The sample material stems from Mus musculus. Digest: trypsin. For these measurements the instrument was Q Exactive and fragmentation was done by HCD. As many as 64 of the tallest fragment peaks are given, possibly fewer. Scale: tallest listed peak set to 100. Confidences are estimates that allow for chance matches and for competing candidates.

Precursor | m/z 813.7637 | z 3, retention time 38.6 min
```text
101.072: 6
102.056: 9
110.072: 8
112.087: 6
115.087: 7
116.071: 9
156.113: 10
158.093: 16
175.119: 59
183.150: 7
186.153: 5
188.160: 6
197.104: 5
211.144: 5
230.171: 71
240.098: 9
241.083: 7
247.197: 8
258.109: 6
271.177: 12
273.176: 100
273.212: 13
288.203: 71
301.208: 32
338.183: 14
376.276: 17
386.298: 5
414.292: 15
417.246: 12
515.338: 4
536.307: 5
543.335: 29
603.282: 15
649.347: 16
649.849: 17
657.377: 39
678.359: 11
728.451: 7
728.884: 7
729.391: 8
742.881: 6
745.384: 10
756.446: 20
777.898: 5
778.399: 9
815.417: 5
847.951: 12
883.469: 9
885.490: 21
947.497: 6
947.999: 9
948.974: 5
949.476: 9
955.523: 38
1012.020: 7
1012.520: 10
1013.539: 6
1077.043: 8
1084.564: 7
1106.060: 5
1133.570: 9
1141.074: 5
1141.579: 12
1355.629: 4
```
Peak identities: 230.171 [whole tag], 288.203 [y(2)], 175.119 [y(1)], 657.377 [b(4)], 955.523 [y(8)], 301.208 [b(1)], 543.335 [b(3)], 885.490 [b(6)], 756.446 [b(5)], 649.849 [y(11)(2+) isotope], 649.347 [y(11)(2+)], 158.093 [y(1)-NH3], 414.292 [b(2)], 273.212 [a(1)], 847.951 [b(13)(2+)], 271.177 [y(2)-NH3], 417.246 [y(3)], 678.359 [b(10)(2+)], 745.384 [y(6)], 1012.520 [b(16)(2+) isotope], 947.999 [b(15)(2+) isotope], 240.098 [internal-EQ-H2O], 883.469 [b(14)(2+)], 102.056 [immonium E], 949.476 [y(16)(2+) isotope], 183.150 [internal-PL-CO], 728.451 [a(5)], 1084.564 [y(9)], 1012.020 [b(16)(2+)], 742.881 [b(11)(2+)], 258.109 [internal-EQ], 947.497 [b(15)(2+)], 1013.539 [b(7)], 101.072 [immonium Q], 112.087 [immonium R-NH3], 948.974 [y(16)(2+)], 211.144 [internal-PL], 386.298 [a(2)], 777.898 [y(13)(2+)], 515.338 [a(3)]
Candidate peptides:
1. (+229.16)-ALENVEQEGREPLAQEELR	almost certain, 99%
Chemical formula: C100[13C]4H172N29[15N]O37
Precursor error: +3.6 ppm
Matched intensity: 70%
Bond coverage: 16 of 18
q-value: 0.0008
Protein match: FYVE, RhoGEF and PH domain-containing protein 5 (Fgd5, Q80UZ0)
Position in protein: 680-698
Species: Mus musculus
Neutral mass: 2438.269 Da